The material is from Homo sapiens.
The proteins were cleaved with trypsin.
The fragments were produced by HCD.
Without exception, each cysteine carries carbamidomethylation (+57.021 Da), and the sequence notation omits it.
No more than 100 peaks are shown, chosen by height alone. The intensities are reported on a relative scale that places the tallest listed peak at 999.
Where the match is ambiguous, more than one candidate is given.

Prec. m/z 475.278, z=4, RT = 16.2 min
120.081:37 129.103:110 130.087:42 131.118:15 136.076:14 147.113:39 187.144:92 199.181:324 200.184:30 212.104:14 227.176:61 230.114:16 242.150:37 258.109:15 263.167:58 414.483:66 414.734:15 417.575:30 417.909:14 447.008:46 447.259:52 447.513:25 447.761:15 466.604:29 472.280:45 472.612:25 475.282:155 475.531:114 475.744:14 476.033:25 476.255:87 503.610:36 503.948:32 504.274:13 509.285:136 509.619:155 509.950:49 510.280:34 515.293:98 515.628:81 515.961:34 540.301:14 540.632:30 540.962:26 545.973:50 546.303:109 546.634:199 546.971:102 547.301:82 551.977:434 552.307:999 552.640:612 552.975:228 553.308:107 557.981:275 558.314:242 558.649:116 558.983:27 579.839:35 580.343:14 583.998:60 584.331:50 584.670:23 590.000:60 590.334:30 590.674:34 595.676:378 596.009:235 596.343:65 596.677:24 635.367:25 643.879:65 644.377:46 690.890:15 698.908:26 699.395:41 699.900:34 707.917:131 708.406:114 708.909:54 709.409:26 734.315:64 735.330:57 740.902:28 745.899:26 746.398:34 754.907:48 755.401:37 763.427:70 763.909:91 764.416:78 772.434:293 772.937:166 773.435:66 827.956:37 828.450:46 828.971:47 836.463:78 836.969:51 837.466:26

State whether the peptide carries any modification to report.
The answer is no.

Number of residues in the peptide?
The peptide is 16 residues long.

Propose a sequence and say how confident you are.
LLQEQKLRQNRLGSSK - 0.99

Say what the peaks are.
| m/z | ion |
|---|---|
| 129.103 | y1-18 |
| 130.087 | y1-17 |
| 147.113 | y1 |
| 199.181 | a2 |
| 200.184 | a2 M+1 |
| 227.176 | b2 |
| 447.008 | y15^4 |
| 447.259 | y15^4 M+1 |
| 447.513 | y15^4 M+2 |
| 447.761 | y15^4 M+3 |
| 472.280 | y12^3 |
| 472.612 | y12^3 M+1 |
| 475.282 | parent^4 |
| 475.531 | parent^4 M+1 |
| 515.293 | y13^3 |
| 515.628 | y13^3 M+1 |
| 515.961 | y13^3 M+2 |
| 557.981 | y14^3 |
| 558.314 | y14^3 M+1 |
| 558.649 | y14^3 M+2 |
| 558.983 | y14^3 M+3 |
| 579.839 | y10^2 |
| 580.343 | y10^2 M+1 |
| 595.676 | y15^3 |
| 596.009 | y15^3 M+1 |
| 596.343 | y15^3 M+2 |
| 596.677 | y15^3 M+3 |
| 635.367 | y11-17^2 |
| 643.879 | y11^2 |
| 644.377 | y11^2 M+1 |
| 698.908 | y12-18^2 |
| 699.395 | y12-17^2 |
| 699.900 | y12-17^2 M+1 |
| 707.917 | y12^2 |
| 763.427 | y13-18^2 |
| 772.434 | y13^2 |
| 772.937 | y13^2 M+1 |
| 773.435 | y13^2 M+2 |
| 827.956 | y14-17^2 |
| 836.463 | y14^2 |
| 836.969 | y14^2 M+1 |
| 837.466 | y14^2 M+2 |